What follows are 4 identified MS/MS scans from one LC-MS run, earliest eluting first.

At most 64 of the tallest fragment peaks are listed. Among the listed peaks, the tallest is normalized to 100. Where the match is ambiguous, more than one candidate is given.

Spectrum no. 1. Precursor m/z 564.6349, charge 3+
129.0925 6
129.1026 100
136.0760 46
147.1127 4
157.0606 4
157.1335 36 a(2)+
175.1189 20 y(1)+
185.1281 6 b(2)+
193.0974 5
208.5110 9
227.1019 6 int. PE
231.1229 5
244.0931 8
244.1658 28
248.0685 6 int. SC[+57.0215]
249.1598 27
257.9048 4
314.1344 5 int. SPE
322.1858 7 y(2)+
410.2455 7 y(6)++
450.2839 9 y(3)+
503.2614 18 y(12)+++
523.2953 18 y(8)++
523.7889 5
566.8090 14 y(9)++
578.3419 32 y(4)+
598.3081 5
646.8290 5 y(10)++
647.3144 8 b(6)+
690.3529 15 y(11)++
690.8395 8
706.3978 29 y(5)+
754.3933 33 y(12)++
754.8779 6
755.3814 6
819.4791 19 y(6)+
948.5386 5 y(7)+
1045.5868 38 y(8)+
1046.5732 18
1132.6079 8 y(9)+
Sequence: ALKSC[+57.0215]SPELQQKFR
Posterior probability: 99%
Mass error: +0.2 ppm

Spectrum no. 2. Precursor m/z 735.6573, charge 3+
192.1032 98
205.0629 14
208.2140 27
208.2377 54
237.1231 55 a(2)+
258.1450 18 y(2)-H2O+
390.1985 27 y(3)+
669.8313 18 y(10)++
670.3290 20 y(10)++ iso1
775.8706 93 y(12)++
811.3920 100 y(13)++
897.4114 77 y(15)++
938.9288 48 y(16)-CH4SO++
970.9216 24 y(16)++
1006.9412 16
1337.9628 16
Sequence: YTM[+15.9949]GDAPDYDRSQWLNEK
Posterior probability: 90%
Mass error: +0.9 ppm

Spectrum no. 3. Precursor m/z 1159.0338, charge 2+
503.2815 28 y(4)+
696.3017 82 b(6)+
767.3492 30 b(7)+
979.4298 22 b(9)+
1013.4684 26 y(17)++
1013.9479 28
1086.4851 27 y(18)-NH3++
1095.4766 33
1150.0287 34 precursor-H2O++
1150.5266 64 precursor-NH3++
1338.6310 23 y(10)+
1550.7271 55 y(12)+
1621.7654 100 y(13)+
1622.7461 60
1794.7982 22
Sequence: KYTMGDAPDYDRSQWLNEK
Posterior probability: 90%
Mass error: +2.1 ppm

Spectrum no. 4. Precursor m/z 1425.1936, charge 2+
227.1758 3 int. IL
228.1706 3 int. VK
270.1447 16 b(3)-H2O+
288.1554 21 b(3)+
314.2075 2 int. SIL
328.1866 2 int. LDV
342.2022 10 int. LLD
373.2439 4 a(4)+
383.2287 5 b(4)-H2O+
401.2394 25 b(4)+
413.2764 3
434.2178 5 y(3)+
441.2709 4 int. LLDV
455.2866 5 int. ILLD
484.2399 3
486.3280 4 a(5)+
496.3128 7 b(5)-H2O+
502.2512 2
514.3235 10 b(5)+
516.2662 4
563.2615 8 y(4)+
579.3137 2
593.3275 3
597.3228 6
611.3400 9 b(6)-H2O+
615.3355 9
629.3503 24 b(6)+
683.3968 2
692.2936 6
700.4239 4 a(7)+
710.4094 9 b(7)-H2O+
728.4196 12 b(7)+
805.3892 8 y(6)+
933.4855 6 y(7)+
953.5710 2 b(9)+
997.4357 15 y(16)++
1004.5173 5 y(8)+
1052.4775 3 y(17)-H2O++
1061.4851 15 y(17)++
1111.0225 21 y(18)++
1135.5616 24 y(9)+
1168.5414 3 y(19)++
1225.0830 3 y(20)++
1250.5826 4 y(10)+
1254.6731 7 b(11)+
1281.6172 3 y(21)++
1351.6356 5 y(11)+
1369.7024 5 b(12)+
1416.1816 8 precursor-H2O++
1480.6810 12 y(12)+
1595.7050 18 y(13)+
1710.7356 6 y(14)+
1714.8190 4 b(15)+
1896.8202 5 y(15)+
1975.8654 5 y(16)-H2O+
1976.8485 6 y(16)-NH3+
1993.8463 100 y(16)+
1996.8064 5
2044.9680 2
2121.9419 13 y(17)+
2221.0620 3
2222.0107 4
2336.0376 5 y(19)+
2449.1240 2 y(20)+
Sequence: SSILLDVKPWDDETDMAKLEEC[+57.0215]VR
Posterior probability: 99%
Mass error: +3.6 ppm

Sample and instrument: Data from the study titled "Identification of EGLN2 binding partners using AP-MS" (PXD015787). The sample was prepared from Homo sapiens. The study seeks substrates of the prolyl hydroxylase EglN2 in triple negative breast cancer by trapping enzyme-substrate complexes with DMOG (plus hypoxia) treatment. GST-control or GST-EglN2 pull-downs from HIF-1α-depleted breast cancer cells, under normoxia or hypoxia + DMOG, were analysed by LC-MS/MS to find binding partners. The sample: material: cell lysate GST pull-down; extract: GST affinity purification, tryptic peptides. For digestion, trypsin was used. Mass spectrometer Q Exactive, fragmentation HCD.